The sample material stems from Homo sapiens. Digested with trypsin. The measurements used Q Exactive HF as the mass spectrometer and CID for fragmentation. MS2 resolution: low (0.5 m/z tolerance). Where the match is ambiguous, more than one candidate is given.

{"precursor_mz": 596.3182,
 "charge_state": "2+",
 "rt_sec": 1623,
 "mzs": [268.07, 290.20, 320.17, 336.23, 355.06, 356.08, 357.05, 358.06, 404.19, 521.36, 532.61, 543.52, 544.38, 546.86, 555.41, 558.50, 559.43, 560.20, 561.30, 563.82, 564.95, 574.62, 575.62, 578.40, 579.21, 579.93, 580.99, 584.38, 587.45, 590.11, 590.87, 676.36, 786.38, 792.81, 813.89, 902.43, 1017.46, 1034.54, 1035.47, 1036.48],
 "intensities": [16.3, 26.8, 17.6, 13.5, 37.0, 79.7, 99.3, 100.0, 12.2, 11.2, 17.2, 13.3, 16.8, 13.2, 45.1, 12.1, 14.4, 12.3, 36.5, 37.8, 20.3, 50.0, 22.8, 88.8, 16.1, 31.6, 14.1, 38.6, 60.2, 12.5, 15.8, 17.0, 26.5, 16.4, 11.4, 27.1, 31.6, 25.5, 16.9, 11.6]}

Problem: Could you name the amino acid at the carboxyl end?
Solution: R, that is, arginine.

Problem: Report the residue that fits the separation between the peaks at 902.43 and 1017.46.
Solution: The interval measures 115.03 and matches aspartate (D), residue mass 115.03.

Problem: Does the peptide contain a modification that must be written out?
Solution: Yes. On the peptide: a TMTpro tag on the N-terminus.

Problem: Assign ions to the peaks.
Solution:
290.20	y_2 +DR
358.06	y_6++
786.38	y_7 +A
676.36	b_4
902.43	b_6 +PE
1017.46	b_7 +D
587.45	prec-H2O++

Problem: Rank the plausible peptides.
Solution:
1) (tmtpro)-TAQAPEDR, probability 0.98